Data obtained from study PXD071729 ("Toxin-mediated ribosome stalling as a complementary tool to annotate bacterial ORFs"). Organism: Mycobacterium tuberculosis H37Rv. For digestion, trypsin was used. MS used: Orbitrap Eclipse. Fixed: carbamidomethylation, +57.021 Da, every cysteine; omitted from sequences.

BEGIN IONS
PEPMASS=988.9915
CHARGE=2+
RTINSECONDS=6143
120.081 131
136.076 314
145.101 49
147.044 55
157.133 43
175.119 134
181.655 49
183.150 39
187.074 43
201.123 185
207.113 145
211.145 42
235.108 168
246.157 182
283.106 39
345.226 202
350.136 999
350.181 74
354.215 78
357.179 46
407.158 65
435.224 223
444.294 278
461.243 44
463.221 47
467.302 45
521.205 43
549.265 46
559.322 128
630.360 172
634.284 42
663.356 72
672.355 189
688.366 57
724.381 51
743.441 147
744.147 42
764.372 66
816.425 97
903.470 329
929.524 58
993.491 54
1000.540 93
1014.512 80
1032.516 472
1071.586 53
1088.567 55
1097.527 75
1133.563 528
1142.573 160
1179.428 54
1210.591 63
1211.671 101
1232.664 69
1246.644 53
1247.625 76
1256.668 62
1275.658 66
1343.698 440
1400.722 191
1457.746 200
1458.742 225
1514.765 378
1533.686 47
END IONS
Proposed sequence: YADIGGGPLTECLADVVAR, confident
PTMs: only the fixed ones; Calculated monoisotopic mass: 1975.9673 Da; Precursor error: +0.6 ppm; Explained intensity: 73%; Bonds covered: 17 of 18; Residues the ladder does not order: Y1-A2
Assigned peaks: 175.119 -> y1, 246.157 -> y2, 345.226 -> y3, 444.294 -> y4, 559.322 -> y5, 630.360 -> y6, 743.441 -> y7, 903.470 -> y8, 1032.516 -> y9, 1133.563 -> y10, 1246.644 -> y11, 1343.698 -> y12, 672.355 -> y12^2+, 1400.722 -> y13, 1457.746 -> y14, 1514.765 -> y15, 235.108 -> b2, 350.136 -> b3, 463.221 -> b4, 634.284 -> b7, 1533.686 -> b15, 1014.512 -> y9-H2O, 207.113 -> a2, 435.224 -> a4, 183.150 -> int. PL-CO, 187.074 -> int. AD, 211.145 -> int. PL, 357.179 -> int. ADIG, 136.076 -> immonium Y, 1458.742 -> y14 isotope